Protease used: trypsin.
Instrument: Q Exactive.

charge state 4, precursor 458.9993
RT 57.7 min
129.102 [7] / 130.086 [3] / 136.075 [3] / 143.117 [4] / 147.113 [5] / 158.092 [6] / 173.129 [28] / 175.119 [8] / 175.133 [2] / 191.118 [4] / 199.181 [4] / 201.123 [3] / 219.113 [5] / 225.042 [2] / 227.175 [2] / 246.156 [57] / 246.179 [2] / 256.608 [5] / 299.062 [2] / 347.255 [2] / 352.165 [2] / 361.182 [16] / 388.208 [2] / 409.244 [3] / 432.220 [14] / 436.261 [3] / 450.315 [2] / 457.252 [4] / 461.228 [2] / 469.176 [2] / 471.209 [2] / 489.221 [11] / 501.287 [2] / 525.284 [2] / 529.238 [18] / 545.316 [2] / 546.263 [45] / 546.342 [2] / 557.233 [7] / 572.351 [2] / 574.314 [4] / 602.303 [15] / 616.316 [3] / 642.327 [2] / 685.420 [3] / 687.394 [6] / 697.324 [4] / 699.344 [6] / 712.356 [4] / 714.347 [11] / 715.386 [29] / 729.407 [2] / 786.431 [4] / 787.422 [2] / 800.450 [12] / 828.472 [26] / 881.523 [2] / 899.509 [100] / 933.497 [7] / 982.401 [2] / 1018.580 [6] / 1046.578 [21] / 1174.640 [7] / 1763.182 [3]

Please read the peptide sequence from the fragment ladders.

Precursor: m/z 458.9993; charge: 4+; neutral mass: 1831.968 Da.

Here is the y series, read from the C-terminus and starting from water plus a proton (19.018):
y1 175.119: +156.101 = R
y2 246.156: +71.037 = A
y3 361.182: +115.026 = D
y4 432.220: +71.038 = A
y5 546.263: +114.043 = N
Going from the last y ion to the whole peptide (MH+): 1286.71 = unidentified residues

b series from the N-terminal end, starting value H+ (1.007):
b(n) 352.165: +351.158 = unidentified residues
b(n) 489.221: +137.056 = H
b(n) 602.303: +113.082 = L/I
b(n) 715.386: +113.083 = L/I
b(n) 828.472: +113.086 = L/I
b(n) 899.509: +71.037 = A
b(n) 1046.578: +147.069 = F
b(n) 1174.640: +128.062 = a mass that would fit Q, or A + G

Given the precursor mass, the b ion at 1174.640 and the y ion at 546.263 break bonds that are 113.08 apart: L/I

What the steps support is <351.158>HLLLAF<128.062>LNADAR; they leave the rest open. L = Leu or Ile.

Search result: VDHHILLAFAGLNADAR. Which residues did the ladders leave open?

The gap of 351.158 is VDH, calculated 351.154.
The gap of 128.062 is AG, calculated 128.059.
Peptide mass: 1831.969 Da (calculated).

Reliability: almost certain
What each peak is: 175.119 y1 | 246.156 y2 | 361.182 y3 | 432.220 y4 | 546.263 y5 | 352.165 b3 | 489.221 b4 | 602.303 b5 | 715.386 b6 | 828.472 b7 | 899.509 b8 | 1046.578 b9 | 1174.640 b11 | 158.092 y1-NH3 | 529.238 y5-NH3 | 642.327 y6-NH3 | 699.344 y7-NH3 | 471.209 b4-H2O | 461.228 a4 | 687.394 a6 | 1018.580 a9 | 191.118 internal AF-CO | 199.181 internal IL-CO | 219.113 internal AF | 227.175 internal IL | 388.208 internal HHI